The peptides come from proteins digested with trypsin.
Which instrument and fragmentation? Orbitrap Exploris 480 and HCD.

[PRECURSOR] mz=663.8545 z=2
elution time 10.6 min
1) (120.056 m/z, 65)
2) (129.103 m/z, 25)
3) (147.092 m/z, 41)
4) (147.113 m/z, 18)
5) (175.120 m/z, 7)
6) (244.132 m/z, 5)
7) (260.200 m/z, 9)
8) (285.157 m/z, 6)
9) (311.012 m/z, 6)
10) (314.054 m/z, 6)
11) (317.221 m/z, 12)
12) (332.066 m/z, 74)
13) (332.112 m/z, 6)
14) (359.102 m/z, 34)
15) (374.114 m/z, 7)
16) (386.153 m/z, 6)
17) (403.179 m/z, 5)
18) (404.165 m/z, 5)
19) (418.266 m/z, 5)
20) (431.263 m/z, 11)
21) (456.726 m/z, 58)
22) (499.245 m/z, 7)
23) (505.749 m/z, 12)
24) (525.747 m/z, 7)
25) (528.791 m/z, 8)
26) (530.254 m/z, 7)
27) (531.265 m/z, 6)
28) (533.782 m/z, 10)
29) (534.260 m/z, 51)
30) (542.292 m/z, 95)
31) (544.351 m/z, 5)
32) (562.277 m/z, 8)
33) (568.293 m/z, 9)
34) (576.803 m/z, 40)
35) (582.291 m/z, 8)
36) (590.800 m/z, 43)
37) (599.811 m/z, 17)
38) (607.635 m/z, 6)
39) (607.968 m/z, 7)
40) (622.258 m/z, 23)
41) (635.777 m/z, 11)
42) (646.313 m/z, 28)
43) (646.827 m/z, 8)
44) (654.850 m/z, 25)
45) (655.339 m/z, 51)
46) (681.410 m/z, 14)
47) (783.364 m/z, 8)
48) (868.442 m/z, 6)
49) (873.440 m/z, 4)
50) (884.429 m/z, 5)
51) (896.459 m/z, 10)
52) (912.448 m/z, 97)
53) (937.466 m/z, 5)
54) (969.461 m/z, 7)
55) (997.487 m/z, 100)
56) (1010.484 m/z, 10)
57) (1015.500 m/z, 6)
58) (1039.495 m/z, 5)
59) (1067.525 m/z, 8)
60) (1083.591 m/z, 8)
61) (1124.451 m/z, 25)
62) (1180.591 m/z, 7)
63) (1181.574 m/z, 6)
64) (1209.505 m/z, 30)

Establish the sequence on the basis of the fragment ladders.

For precursor m/z 663.8545 and charge 2+: neutral mass 1325.694 Da.

Stepping through the y ions from the C-terminus, beginning from water plus a proton (19.018):
y1 147.113: +128.095 = K
y2 260.200: +113.087 = L/I
y3 317.221: +57.021 = G
y4 431.263: +114.042 = N
y5 544.351: +113.088 = L/I
y6 681.410: +137.059 = H
y ion 1083.591: +402.181 = a gap, not read here
What remains between the final y ion and the whole peptide (MH+)? 243.11 = perhaps D + K, or G + W (order unknown)

b ladder from the N-terminus, baseline proton = 1.007:
b2 244.132: +243.125 = perhaps D + K, or R + S (order unknown)
b4 531.265: +287.133 = perhaps M + R, or T + W (order unknown)
b6 783.364: +252.099 = perhaps D + H (order unknown)
b7 896.459: +113.095 = L/I
b8 1010.484: +114.025 = N
b9 1067.525: +57.041 = G
b10 1180.591: +113.066 = L/I
Subtract the last b ion from the whole peptide (MH+, less water): 128.10 = K

Given the precursor mass, the b ion at 531.265 and the y ion at 681.410 break bonds that are 115.03 apart: D

These singly charged ions give only part of the sequence: (243.125 Da)(287.133 Da)DHLNGLK. L stands for leucine or isoleucine, which have the same mass.

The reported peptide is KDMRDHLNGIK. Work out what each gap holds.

243.125 Da is KD, whose residues add up to 243.122.
287.133 Da is MR, whose residues add up to 287.142.
The whole peptide comes to 1325.687 Da, against 1325.694 measured.

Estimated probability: 99%
Matched peaks: 147.113: y1 | 260.200: y2 | 317.221: y3 | 431.263: y4 | 544.351: y5 | 681.410: y6 | 1083.591: y9 | 542.292: y9 2+ | 599.811: y10 2+ | 244.132: b2 | 531.265: b4 | 646.313: b5 | 783.364: b6 | 896.459: b7 | 1010.484: b8 | 505.749: b8 2+ | 1067.525: b9 | 534.260: b9 2+ | 1180.591: b10 | 590.800: b10 2+ | 129.103: y1-H2O | 533.782: y9-NH3 2+ | 1181.574: y10-NH3 | 525.747: b9-NH3 2+ | 582.291: b10-NH3 2+ | 654.850: p-H2O 2+ | 655.339: p-NH3 2+ | 285.157: int. LNG | 403.179: int. DMR